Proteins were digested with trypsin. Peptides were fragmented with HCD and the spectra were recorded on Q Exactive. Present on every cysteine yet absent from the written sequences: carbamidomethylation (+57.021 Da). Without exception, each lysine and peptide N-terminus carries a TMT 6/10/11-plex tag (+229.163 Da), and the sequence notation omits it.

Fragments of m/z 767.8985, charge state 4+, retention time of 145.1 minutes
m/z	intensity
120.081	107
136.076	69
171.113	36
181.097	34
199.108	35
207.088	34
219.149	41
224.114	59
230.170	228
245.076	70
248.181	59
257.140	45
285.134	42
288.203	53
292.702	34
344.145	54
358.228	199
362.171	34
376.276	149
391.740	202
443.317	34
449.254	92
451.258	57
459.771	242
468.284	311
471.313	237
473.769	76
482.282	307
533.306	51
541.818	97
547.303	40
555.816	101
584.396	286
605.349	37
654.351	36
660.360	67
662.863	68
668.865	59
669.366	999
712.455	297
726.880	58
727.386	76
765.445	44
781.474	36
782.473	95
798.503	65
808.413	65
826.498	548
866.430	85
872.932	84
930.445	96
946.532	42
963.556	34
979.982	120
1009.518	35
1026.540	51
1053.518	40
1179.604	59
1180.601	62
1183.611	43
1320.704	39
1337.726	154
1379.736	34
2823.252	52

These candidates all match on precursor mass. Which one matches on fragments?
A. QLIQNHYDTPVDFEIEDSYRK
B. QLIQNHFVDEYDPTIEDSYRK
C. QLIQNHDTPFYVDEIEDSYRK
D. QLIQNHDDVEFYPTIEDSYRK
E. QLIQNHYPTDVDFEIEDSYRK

B, sequence QLIQNHFVDEYDPTIEDSYRK.

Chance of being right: 99%
Peaks accounted for: 120.081 (imm. F); 136.076 (imm. Y); 171.113 (int. PT-CO); 181.097 (int. PT-H2O); 199.108 (int. PT); 230.170 (cleaved tag); 245.076 (int. DE); 257.140 (int. HF-CO); 285.134 (int. HF); 344.145 (int. VDE); 358.228 (b1); 362.171 (int. FVD); 376.276 (y1); 391.740 (y4++); 443.317 (a2); 449.254 (y5++); 471.313 (b2); 473.769 (b6-NH3++); 482.282 (b6++); 547.303 (b7-NH3++); 555.816 (b7++); 584.396 (b3); 605.349 (b8++); 654.351 (b9-NH3++); 660.360 (y9-H2O++); 662.863 (b9++); 669.366 (y9++); 712.455 (b4); 726.880 (y10++); 727.386 (b10++); 765.445 (y4-NH3); 782.473 (y4); 798.503 (a5); 808.413 (y11++); 826.498 (b5); 866.430 (b12++); 872.932 (y12++); 930.445 (y13++); 946.532 (b6-NH3); 963.556 (b6); 979.982 (y14++); 1009.518 (y6-NH3); 1026.540 (y6); 1053.518 (y15++); 1320.704 (y9-NH3); 1337.726 (y9)